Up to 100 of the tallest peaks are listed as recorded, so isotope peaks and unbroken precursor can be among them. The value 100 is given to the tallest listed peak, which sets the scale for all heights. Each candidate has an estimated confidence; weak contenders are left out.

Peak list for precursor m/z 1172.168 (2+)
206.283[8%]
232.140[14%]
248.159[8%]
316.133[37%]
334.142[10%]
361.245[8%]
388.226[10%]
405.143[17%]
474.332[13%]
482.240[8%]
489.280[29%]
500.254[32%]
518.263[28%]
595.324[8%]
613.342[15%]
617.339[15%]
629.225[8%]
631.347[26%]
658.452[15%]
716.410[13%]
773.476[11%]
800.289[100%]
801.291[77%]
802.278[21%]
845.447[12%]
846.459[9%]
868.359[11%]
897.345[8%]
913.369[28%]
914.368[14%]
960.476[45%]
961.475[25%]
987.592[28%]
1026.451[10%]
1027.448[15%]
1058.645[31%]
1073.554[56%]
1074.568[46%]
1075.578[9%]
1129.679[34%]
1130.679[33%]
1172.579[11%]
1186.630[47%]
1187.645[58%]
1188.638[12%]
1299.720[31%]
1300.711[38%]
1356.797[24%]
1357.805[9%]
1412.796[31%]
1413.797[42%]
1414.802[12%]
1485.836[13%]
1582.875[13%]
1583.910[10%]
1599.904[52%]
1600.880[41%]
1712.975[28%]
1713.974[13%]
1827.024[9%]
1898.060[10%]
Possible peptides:
- TTMIALLNENLAATIDLALITK (prob. 0.99)
Calculated monoisotopic mass: 2342.3131 Da
Intensity explained: 31%
Bonds covered: 13 of 21
From protein: Dps family protein (BruAb1_2123, Q57AB5)
Residues: 19-40
Species: Brucella abortus
Residues the ladder does not order: T1-M3, I4-A5, N10-L11, A13-I15, L17-A18, T21-K22
Marked peaks:
y2: 248.159
b3-H2O: 316.133
b3: 334.142
y3: 361.245
y4: 474.332
b5-H2O: 500.254
b5: 518.263
b6-H2O: 613.342
b6: 631.347
y6: 658.452
y7: 773.476
y10: 1058.645
y11: 1129.679
y11 isotope: 1130.679
y13: 1356.797
y13 isotope: 1357.805
y14: 1485.836
y15-NH3: 1582.875
y15: 1599.904
y16: 1712.975
y16 isotope: 1713.974

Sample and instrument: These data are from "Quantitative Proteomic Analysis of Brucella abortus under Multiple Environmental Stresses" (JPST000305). The material is from Brucella abortus. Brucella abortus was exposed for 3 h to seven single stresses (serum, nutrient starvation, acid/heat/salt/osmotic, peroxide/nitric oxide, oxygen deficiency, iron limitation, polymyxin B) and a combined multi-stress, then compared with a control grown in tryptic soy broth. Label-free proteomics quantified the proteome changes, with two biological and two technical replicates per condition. Digested with trypsin. Run on Q Exactive.